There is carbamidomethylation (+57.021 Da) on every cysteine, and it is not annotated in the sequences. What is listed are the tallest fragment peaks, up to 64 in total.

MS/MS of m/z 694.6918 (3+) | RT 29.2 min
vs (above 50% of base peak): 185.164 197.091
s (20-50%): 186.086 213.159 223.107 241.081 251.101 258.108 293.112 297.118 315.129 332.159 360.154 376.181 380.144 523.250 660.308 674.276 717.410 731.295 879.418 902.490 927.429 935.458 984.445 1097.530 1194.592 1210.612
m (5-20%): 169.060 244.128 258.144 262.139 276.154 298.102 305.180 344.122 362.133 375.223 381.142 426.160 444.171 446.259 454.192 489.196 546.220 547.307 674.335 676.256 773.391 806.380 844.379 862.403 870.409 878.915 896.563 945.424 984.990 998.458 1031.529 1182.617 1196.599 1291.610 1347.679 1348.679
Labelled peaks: 185.164 -> a2, 213.159 -> b2, 244.128 -> y2-18, 262.139 -> y2, 376.181 -> y3, 523.250 -> y4, 660.308 -> y5, 773.391 -> y6, 870.409 -> y14-17^2, 878.915 -> y14^2, 879.418 -> y14^2 isotope, 935.458 -> y15^2, 984.990 -> y16^2, 1196.599 -> b10
Best candidate: LVLNENNRNEILHFNDK (99%)
Calculated mass: 2081.0654 Da
Matched intensity: 25%
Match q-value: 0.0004
Protein: DNA 3'-5' helicase (Fjoh_0699, A5FM41)
Organism: Flavobacterium johnsoniae
Neutral mass: 2081.054 Da
Residues the ladder does not order: N4-E10, D16-K17

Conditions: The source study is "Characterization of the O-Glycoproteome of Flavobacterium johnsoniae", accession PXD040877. Organism(s): Flavobacterium johnsoniae UW101. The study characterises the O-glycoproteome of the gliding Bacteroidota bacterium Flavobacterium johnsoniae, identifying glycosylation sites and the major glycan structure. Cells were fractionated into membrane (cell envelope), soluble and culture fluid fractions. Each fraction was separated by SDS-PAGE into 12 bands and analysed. Conditions of this sample: strain: UW101; material: soluble fraction; extract: SDS-PAGE gel bands, trypsin digest. Digestion protease: trypsin. The instrument used was Orbitrap Fusion Lumos.